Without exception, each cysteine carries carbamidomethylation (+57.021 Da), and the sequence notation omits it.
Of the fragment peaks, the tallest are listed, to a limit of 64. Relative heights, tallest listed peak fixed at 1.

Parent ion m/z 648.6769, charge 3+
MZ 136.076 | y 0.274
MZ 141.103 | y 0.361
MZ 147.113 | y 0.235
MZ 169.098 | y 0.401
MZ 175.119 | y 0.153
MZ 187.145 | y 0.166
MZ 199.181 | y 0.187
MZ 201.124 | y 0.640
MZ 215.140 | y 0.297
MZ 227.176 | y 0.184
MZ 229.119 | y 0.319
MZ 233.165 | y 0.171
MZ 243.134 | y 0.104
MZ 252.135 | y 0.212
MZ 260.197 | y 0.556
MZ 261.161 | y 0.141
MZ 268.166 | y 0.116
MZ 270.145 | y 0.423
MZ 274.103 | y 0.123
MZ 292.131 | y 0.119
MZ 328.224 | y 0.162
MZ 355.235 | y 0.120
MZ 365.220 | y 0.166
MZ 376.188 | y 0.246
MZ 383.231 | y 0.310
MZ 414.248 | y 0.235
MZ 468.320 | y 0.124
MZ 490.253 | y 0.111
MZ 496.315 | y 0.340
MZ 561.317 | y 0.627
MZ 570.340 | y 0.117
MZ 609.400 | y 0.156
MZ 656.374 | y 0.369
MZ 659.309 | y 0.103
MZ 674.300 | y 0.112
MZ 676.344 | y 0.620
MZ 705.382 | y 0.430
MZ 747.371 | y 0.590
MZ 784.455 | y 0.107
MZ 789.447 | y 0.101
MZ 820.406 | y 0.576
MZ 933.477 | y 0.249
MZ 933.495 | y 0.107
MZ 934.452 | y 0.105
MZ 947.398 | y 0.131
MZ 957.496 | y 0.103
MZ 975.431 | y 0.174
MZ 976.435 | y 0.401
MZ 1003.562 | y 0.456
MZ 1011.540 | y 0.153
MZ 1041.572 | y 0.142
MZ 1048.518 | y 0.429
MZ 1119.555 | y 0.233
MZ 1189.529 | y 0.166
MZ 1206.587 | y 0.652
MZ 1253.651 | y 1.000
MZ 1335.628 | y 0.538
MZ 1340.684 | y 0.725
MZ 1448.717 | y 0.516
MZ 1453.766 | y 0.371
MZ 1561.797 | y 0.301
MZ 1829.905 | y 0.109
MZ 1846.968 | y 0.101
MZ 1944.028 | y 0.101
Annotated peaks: 147.113 is y1 +K, 260.197 is y2 +L, 490.253 is y4 +DD, 705.382 is y6 +SK, 820.406 is y7 +D, 933.495 is y8 +I, 1048.518 is y9 +D, 1119.555 is y10 +A, 1206.587 is y11 +S, 1335.628 is y12 +E, 1448.717 is y13 +L, 1561.797 is y14 +L, 1846.968 is y17 +ATL, 169.098 is b2 +PA, 270.145 is b3 +T, 383.231 is b4 +L, 496.315 is b5 +L, 609.400 is b6 +L, 1011.540 is b10, 659.309 is y12-18(2+), 252.135 is b3-18, 365.220 is b4-18, 141.103 is a2, 355.235 is a4, 468.320 is a5, 1944.028 is p, 187.145 is internal TL-28, 199.181 is internal LL-28, 201.124 is internal DI-28, 215.140 is internal TL, 227.176 is internal LL, 229.119 is internal DI, 243.134 is internal LE, 274.103 is internal SAD, 328.224 is internal TLL
Match: PATLLLESADIDSKDDLK (0.99)
Modifications: none
Error: -0.5 ppm
Explained intensity: 55%
Cleavages seen: 15 of 17
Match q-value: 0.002
Precursor neutral mass: 1943.009 Da

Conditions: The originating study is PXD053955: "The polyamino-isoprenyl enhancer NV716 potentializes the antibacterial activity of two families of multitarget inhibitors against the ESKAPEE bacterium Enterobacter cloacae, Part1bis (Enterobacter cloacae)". The sample material stems from Enterobacter cloacae. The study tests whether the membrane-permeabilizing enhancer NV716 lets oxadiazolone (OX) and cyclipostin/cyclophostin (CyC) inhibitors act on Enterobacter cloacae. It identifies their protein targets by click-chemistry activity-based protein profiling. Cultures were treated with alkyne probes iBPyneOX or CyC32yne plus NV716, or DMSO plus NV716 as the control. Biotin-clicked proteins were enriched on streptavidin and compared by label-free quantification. Cells treated overnight with probe plus NV716 were bead-lysed, clicked to desthiobiotin-PEG3-azide and enriched on streptavidin. Proteins ran briefly into a NuPAGE gel and were trypsin digested. LC-MS/MS ran on a Q Exactive Plus with HCD, label-free quantification. Conditions of this sample: strain: ATCC 23355; material: cell lysate; extract: streptavidin enrichment of click-labelled proteins. The enzyme used for digestion was trypsin. Measurements were performed with Q Exactive Plus as the instrument. The software merged each recognised isotope cluster into one peak at charge 1.